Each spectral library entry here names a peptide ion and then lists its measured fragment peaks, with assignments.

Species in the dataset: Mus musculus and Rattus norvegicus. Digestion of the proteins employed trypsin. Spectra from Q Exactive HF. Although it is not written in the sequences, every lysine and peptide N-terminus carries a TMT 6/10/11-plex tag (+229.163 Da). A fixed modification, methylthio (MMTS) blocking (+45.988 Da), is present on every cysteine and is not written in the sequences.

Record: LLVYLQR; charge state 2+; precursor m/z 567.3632
110.071/36
112.086/22 [Imm-R-NH3]
115.086/38
116.070/58
119.048/26
120.077/26
120.080/440
133.064/160
136.075/331 [Imm-Y]
141.101/115
157.133/44
158.091/41 [y1-NH3]
159.076/25
169.096/160
175.118/347 [y1]
176.159/34
183.112/37
185.128/39
185.164/37
186.152/45
188.159/193
197.127/29
213.158/40
227.174/41
230.169/999 [cleaved tag]
231.096/36
235.143/30
248.180/70
254.184/49
268.139/50
269.122/32
282.181/39
286.149/60 [y2-NH3]
308.159/210
315.257/258 [a1]
343.252/401 [b1]
344.211/126
357.211/125
376.273/376
379.196/153
456.335/430 [b2]
519.332/66
531.294/46
555.404/150 [b3]
620.322/108
634.357/168
678.391/51 [y5]
718.468/190 [b4]
721.368/57
749.362/209
791.477/70 [y6]
831.551/115 [b5]
904.555/106
919.468/51
959.613/67 [b6]
975.594/71
976.595/218
979.603/137
P(correct): 98%

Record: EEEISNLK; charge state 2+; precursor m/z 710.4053
110.071/28
120.080/37
136.075/107
141.101/18
157.604/20
173.148/32
175.118/40
175.155/36
186.152/82
188.159/185
215.138/23
230.169/999 [cleaved tag]
241.080/37
283.256/24
313.240/24
331.215/165 [a1]
359.211/206 [b1]
376.273/226 [y1]
460.258/122 [a2]
488.253/238 [b2]
489.357/100 [y2]
589.300/132 [a3]
617.294/295 [b3]
637.885/30
690.431/103 [y4]
701.399/112 [precursor-H2O^2+]
701.894/119 [precursor-NH3^2+]
730.379/123 [b4]
803.514/102 [y5]
931.449/46 [b6]
932.554/53 [y6]
1044.541/83 [b7]
1061.591/47 [y7]
1190.647/42
1261.679/162
1262.680/262
1264.685/167
P(correct): 99%

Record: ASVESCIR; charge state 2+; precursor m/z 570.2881
110.071/170
112.086/77 [Imm-R-NH3]
115.086/44
116.070/105
120.080/424
122.008/33
136.075/327
141.065/21
141.101/27
143.080/22
155.080/180
155.117/24
156.112/29
157.107/32 [y1-H2O]
158.091/138 [y1-NH3]
159.111/46
165.101/31
167.080/49
169.096/24
173.069/25
173.091/42
175.118/437 [y1]
176.158/21
181.060/23
183.111/35
185.091/31
186.152/95
187.144/27
188.158/130
195.075/101
201.086/32
212.102/27
213.085/77
223.070/26
223.106/23
226.080/23
227.101/23
229.117/21
230.169/999 [cleaved tag]
231.095/24
231.111/27
235.091/37
241.080/82
243.143/102
254.147/88
255.107/37
259.072/94
271.174/45 [y2-NH3]
273.210/34 [a1]
288.201/87 [y2]
301.204/106 [b1]
301.241/39
317.200/26
329.236/140
331.215/39
343.251/30
345.192/27
359.210/103
372.156/25
376.273/272
386.256/123
388.235/127 [b2]
407.774/28
436.227/39
437.266/40
447.311/38
452.266/29
459.308/88 [a3]
475.338/50
487.305/236 [b3]
489.355/26
490.313/38
506.277/31
515.300/357
523.302/37
524.226/85 [y4]
558.342/34
561.287/48 [precursor-H2O^2+]
565.270/82
586.335/217
588.350/32 [a4]
603.357/34
603.401/30
616.343/101 [b4]
634.333/79
688.388/40
694.309/111
703.381/44 [b5]
714.391/81
765.347/112
813.534/36
814.534/43
843.435/32
852.375/105 [b6]
866.387/42
965.459/30 [b7]
981.444/44
982.443/112
984.456/100
995.438/32
P(correct): 99%

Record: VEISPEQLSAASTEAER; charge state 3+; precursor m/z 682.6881
110.071/35
112.087/43 [Imm-R-NH3]
115.086/40 [int. AA-CO]
116.070/109
120.080/82
136.075/42
143.081/27 [int. AA]
155.081/30
157.096/22 [int. SP-CO]
158.092/104 [y1-NH3]
159.076/126 [int. SA]
171.076/37
173.091/36 [int. EA-CO]
173.149/40
175.118/287 [y1]
175.156/23
181.096/26
183.112/28
183.149/40
185.091/53 [int. SP]
186.152/22
188.159/38
195.076/27
197.127/46
199.107/206 [int. PE-CO]
201.086/27 [int. EA]
211.143/33
213.086/35
225.122/28
227.101/265 [int. PE]
230.112/33 [int. SAA]
230.169/677 [cleaved tag]
240.096/36
244.128/131
254.148/40
269.123/30
300.117/41
301.242/146 [a1]
312.154/30
329.064/36
329.237/295 [b1]
329.701/35
337.150/26 [int. PEQ-H2O]
355.159/237 [int. PEQ]
375.196/58 [y3]
376.273/166
410.445/33
430.285/184 [a2]
442.748/35
458.279/785 [b2]
473.326/140
504.239/47 [y4]
506.777/104
543.366/106 [a3]
563.318/41
571.362/435 [b3]
605.289/51 [y5]
630.402/56 [a4]
640.382/249 [b4-H2O]
646.398/52
658.394/999 [b4]
666.393/35
692.319/293 [y6]
763.354/392 [y7]
797.500/35
817.383/39
834.390/261 [y8]
884.489/298 [b6]
921.423/488 [y9]
1012.548/306 [b7]
1034.506/124 [y10]
P(correct): 99%

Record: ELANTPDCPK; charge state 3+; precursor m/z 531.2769
110.059/14
111.055/16
120.080/16
122.009/37
125.070/19
136.038/10
136.075/17
141.101/15
153.065/21
153.101/15
167.080/11
170.091/18
171.075/41
173.149/47
175.118/11
176.159/43
181.096/14
185.091/202 [int. PD-CO]
186.152/42
188.159/44
213.085/372 [int. PD]
213.156/13
229.165/36
230.112/17
230.169/677 [cleaved tag]
237.166/155 [y2^2+]
248.178/14
270.106/17
272.169/17
273.209/11
287.663/16
296.122/13 [int. TPD-H2O]
311.664/11 [y3^2+]
314.131/16 [int. TPD]
316.199/11
318.210/13
319.209/12
327.026/10
330.268/12
331.215/296 [a1]
331.251/17
334.086/12
340.914/10
343.251/15
344.740/16
348.197/22
356.711/58
358.207/13
358.227/16
359.210/690 [b1]
362.081/49 [int. PDC]
370.709/12
375.271/16
376.273/567 [y1]
379.713/49
386.258/12
387.283/11
401.284/12
405.236/46
410.163/12
417.703/114 [y5^2+]
444.299/117 [a2]
454.283/16 [b2-H2O]
468.231/13 [y6^2+]
471.289/12
472.294/525 [b2]
472.321/29
473.326/999 [y2]
476.748/78
515.334/71 [a3]
542.342/16
543.330/562 [b3]
560.357/37
590.405/19
604.312/16 [y3-H2O]
622.322/350 [y3]
629.379/53 [a4]
656.369/19
657.373/702 [b4]
697.403/54
714.395/59
718.471/41
719.337/17 [y4-H2O]
730.427/135 [a5]
731.335/14
737.348/269 [y4]
740.408/75 [b5-H2O]
758.420/327 [b5]
816.392/37 [y5-H2O]
834.400/250 [y5]
970.501/79 [b7]
P(correct): 99%